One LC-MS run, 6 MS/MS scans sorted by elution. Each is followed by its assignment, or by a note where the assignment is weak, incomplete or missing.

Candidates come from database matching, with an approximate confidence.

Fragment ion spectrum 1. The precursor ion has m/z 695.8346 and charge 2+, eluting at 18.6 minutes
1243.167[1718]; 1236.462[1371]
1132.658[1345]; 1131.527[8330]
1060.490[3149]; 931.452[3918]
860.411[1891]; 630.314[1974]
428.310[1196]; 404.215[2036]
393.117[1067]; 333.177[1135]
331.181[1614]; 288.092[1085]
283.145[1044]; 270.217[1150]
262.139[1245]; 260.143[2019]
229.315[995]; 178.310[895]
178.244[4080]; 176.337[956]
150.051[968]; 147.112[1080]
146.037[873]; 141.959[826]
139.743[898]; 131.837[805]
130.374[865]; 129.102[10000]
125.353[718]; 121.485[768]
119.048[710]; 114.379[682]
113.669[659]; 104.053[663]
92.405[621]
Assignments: 147.11 = y1 +K; 262.14 = y2 +D; 333.18 = y3 +A; 404.22 = y4 +A; 860.41 = y8; 931.45 = y9 +A; 1060.49 = y10 +E; 1131.53 = y11 +A; 630.31 = y12(2+) +K; 260.14 = b2 +MK; 331.18 = b3 +A; 129.10 = y1-18; 104.05 = imm. M
ID: MKAEAE(+14.02)QNAAADK (prob. 0.85); or something else (prob. 0.15)

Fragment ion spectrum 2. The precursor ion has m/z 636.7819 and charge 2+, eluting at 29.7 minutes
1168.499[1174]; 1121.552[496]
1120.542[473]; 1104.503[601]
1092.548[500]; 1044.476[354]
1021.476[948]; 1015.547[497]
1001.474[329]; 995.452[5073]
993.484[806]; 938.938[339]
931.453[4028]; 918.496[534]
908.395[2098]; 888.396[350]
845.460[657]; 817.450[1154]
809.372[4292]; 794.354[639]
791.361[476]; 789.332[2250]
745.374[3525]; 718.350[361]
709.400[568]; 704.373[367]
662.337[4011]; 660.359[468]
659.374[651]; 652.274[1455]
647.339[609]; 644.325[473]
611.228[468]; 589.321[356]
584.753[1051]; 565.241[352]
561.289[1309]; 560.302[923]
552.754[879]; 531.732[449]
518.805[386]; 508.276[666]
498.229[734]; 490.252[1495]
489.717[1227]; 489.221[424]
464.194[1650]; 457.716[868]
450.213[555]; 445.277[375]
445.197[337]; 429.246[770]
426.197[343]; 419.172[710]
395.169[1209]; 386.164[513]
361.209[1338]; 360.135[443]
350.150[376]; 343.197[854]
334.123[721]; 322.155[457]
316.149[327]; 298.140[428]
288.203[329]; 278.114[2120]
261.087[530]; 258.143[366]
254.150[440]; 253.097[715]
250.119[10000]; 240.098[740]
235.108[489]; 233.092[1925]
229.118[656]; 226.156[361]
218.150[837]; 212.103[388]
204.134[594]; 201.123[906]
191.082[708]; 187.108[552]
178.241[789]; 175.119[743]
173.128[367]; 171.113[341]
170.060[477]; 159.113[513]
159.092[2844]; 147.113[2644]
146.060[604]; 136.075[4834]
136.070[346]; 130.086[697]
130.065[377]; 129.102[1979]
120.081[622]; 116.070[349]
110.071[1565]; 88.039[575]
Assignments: 147.11 = y1 +K; 218.15 = y2 +A; 361.21 = y3 +E(+14.02); 490.25 = y4 +E; 561.29 = y5 +A; 662.34 = y6 +T; 809.37 = y7 +M(+15.99); 995.45 = y8 +W; 498.23 = y8(2+); 278.11 = b2 +NY; 464.19 = b3 +W; 611.23 = b4 +M(+15.99); 129.10 = y1-18; 130.09 = y1-17; 201.12 = y2-17; 343.20 = y3-18; 644.33 = y6-18; 745.37 = y7-64; 791.36 = y7-18; 931.45 = y8-64; 489.22 = y8-18(2+); 489.72 = y8-17(2+); 261.09 = b2-17; 250.12 = a2; 322.16 = YW-28 internal; 334.12 = WM(+15.99) internal; 350.15 = YW internal; 136.08 = imm. Y; 159.09 = imm. W
ID: NYWM(+15.99)TAEE(+14.02)AK (prob. 0.90)

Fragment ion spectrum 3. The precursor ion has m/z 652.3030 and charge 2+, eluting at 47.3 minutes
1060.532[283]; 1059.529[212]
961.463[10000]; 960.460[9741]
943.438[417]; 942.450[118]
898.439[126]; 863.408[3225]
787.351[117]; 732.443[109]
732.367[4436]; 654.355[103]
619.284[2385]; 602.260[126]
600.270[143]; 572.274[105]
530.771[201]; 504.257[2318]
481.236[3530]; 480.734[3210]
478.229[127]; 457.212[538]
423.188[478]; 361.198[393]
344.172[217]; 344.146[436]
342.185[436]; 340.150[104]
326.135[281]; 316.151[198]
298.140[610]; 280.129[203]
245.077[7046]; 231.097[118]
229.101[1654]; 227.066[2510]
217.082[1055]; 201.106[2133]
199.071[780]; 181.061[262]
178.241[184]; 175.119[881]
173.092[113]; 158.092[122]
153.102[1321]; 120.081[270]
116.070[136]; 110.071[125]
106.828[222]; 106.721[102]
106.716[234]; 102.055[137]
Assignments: 175.12 = y1 +R; 361.20 = y2 +W; 504.26 = y3 +E(+14.02); 619.28 = y4 +D; 732.37 = y5 +L; 863.41 = y6 +M; 960.46 = y7 +P; 480.73 = y7(2+); 1059.53 = y8 +V; 245.08 = b2 +ED; 344.15 = b3 +V; 158.09 = y1-17; 344.17 = y2-17; 602.26 = y4-17; 942.45 = y7-18; 943.44 = y7-17; 227.07 = b2-18; 326.14 = b3-18; 423.19 = b4-18; 102.06 = a1; 217.08 = a2; 316.15 = a3; 201.11 = PM-28 internal; 229.10 = PM internal; 342.19 = PML internal; 457.21 = PMLD internal; 600.27 = PMLDE(+14.02) internal; 481.24 = y7(2+) 13C; 961.46 = y7 13C
ID: EDVPMLDE(+14.02)WR (prob. 0.90)

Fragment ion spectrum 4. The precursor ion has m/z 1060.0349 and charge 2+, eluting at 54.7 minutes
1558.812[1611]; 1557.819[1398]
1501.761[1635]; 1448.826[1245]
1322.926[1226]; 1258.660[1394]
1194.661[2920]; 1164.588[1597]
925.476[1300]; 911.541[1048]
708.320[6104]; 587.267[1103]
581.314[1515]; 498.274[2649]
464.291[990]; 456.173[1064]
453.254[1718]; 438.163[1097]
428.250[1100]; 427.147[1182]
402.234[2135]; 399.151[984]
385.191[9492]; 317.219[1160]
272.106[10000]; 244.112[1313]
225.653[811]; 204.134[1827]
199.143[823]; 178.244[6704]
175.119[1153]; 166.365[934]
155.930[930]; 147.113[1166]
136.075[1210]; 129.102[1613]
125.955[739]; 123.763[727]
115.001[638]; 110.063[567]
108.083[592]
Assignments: 147.11 = y1 +K; 204.13 = y2 +G; 317.22 = y3 +L; 925.48 = y8; 581.31 = y10(2+) +VH; 1258.66 = y11 +P; 272.11 = b2 +(+26.02)-MN; 385.19 = b3 +L; 498.27 = b4 +I; 129.10 = y1-18; 428.25 = y4-17; 1194.66 = y11-64; 244.11 = a2; 136.08 = imm. Y
ID: (+26.02)-MNLITFDPVHM(+15.99)GYIQLGK (prob. 0.90)

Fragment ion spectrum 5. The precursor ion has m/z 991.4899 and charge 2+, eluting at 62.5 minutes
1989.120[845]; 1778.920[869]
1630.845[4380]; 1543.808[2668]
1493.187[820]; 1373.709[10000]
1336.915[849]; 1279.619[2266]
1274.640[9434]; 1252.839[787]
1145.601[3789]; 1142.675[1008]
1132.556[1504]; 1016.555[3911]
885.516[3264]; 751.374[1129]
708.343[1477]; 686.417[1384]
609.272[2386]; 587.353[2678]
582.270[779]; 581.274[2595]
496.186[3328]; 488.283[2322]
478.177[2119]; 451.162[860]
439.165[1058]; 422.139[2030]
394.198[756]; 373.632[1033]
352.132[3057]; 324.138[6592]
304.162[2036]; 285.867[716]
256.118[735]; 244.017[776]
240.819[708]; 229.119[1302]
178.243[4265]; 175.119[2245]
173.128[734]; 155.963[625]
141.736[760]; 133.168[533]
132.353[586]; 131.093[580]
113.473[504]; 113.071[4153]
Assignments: 175.12 = y1 +R; 304.16 = y2 +E; 488.28 = y4 +AI; 587.35 = y5 +V; 686.42 = y6 +V; 885.52 = y8 +AQ; 1016.56 = y9 +M; 1145.60 = y10 +E; 1274.64 = y11 +E; 1373.71 = y12 +V; 1543.81 = y14 +GI; 1630.85 = y15 +S; 352.13 = b2 +(+57.02)-M(+15.99)F; 439.17 = b3 +S; 496.19 = b4 +G; 609.27 = b5 +I; 708.34 = b6 +V; 478.18 = b4-18; 324.14 = a2; 581.27 = a5; 229.12 = VE internal
ID: (+57.02)-M(+15.99)FSGIVEEMAQVVAIER (prob. 0.65); or something else (prob. 0.35)

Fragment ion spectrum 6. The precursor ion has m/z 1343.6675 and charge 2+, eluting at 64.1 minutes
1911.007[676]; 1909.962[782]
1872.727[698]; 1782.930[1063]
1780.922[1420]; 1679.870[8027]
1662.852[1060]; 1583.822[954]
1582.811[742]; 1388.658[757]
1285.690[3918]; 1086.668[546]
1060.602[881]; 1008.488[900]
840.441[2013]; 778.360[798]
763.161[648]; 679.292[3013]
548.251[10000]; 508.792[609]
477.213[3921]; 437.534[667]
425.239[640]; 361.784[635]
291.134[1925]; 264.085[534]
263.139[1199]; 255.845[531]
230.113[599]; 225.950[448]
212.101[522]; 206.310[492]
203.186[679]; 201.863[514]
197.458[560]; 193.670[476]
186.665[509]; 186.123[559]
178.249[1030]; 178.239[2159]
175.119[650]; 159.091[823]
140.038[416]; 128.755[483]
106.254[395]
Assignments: 175.12 = y1 +R; 1285.69 = y11; 1582.81 = y14 +PAE; 1679.87 = y15 +P; 840.44 = y15(2+); 1780.92 = y16 +T; 291.13 = b2 +(+26.02)-TY; 477.21 = b3 +W; 548.25 = b4 +A; 679.29 = b5 +M; 778.36 = b6 +V; 1662.85 = y15-17; 263.14 = a2; 212.10 = QT-18 internal; 230.11 = QT internal; 159.09 = imm. W; 1583.82 = y14 13C
ID: (+26.02)-TYWAMVQTPPAEPEGTLTNWLVR (prob. 0.40); or something else (prob. 0.60)

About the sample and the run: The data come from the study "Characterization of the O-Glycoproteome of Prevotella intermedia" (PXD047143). The sample was prepared from Prevotella intermedia ATCC 25611 = DSM 20706. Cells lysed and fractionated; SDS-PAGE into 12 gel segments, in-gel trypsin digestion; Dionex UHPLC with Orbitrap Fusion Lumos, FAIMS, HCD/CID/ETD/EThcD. Sample details: strain: ATCC 25611. Proteins were digested with trypsin. Run on Orbitrap Fusion Lumos, fragmented with HCD.